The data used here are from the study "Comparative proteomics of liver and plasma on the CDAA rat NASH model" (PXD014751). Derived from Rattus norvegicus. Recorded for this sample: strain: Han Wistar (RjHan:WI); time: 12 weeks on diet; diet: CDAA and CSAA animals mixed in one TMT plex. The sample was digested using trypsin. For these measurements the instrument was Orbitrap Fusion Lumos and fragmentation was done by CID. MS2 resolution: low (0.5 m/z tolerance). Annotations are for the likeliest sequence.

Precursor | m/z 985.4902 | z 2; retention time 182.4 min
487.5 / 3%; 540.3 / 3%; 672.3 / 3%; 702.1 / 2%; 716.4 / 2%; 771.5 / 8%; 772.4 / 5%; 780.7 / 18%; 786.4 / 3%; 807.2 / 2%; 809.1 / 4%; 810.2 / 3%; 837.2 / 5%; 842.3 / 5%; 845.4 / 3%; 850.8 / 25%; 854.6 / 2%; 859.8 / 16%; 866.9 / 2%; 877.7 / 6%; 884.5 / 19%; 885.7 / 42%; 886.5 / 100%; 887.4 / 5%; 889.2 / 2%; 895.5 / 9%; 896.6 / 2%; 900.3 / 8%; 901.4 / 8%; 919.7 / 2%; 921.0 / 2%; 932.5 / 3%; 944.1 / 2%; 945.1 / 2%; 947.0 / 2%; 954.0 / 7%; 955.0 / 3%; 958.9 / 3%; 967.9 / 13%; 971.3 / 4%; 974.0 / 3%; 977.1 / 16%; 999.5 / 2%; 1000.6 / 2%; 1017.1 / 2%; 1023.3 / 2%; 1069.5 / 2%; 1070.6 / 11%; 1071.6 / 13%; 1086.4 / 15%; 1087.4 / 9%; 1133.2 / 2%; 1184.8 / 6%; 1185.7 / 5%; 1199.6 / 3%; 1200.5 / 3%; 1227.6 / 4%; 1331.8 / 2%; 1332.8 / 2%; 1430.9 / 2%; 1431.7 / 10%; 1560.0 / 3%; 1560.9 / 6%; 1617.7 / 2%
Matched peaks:
- 540.3: y5+
- 786.4: y7+ +M[Oxidation]V
- 900.3: y8+ +N
- 971.3: y9+ +A
- 1086.4: y10+ +D
- 1199.6: y11+ +I
- 672.3: b5+
- 771.5: b6+ +V
- 884.5: b7+ +I
- 999.5: b8+ +D
- 1070.6: b9+ +A
- 1331.8: b11+ +NM[Oxidation]
- 1430.9: b12+ +V
- 772.4: b6+ isotope
- 1087.4: y10+ isotope
- 1332.8: b11+ isotope
Interpretation: [TMT6plex]-SGLGQVIDANM[Oxidation]VEGTAY, secure
PTMs: a TMT 6/10/11-plex tag on the N-terminus and oxidation on M11
Elemental formula: C81[13C]4H137N20[15N]O30S
Calculated monoisotopic mass: 1968.9665 Da
Precursor error: -0.4 ppm
Protein: Alpha-methylacyl-CoA racemase (Amacr, P70473)
Protein positions: 174-190
Protein's organism: Rattus norvegicus
Peptide ends: one end was not made by the enzyme
Residues whose order the peaks leave open: S1-Q5, E13-Y17